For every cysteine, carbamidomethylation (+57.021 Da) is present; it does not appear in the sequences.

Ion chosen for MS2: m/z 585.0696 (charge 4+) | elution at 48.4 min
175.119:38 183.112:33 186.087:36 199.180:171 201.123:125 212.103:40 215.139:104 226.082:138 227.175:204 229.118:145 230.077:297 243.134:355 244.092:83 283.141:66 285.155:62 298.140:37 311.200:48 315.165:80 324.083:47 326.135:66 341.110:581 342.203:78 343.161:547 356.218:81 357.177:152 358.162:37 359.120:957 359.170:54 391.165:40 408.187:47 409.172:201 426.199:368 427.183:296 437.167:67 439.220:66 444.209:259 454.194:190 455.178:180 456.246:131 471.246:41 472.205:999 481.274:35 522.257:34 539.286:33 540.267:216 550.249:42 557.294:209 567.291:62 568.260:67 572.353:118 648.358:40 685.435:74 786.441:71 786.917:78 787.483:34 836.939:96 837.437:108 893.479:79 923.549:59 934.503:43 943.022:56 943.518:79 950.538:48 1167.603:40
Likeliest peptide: APNAVVITFEKEDHTLGNLIR (90%)
Modified residues: none; Formula: C104H169N29O32; Monoisotopic mass: 2336.2488 Da; Matched intensity: 10%; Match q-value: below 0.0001; Protein's organism: Saccharomyces cerevisiae
Peak labels: y(5) 572.353, y(14)++ iso1 837.437, y(14)++ 836.939, y(16)++ iso1 943.518, y(15)++ 893.479, y(6) 685.435, b(3) 283.141, y(8) 923.549, y(16)++ 943.022, y(16)-NH3++ 934.503, y(10) 1167.603, y(11)++ 648.358, y(1) 175.119

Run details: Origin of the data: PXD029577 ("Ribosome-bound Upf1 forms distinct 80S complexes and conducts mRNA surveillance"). Origin (species): Saccharomyces cerevisiae. The study asks when and how the nonsense-mediated mRNA decay factors Upf1, Upf2 and Upf3 associate with ribosomes in yeast. FLAG-tagged wild-type and mutant Upf proteins were immunopurified with their bound ribosomes, and the input and immunopurified ribosome fractions were analysed by mass spectrometry. Biological triplicates of each strain were measured in technical triplicate. The proteins had been digested by trypsin.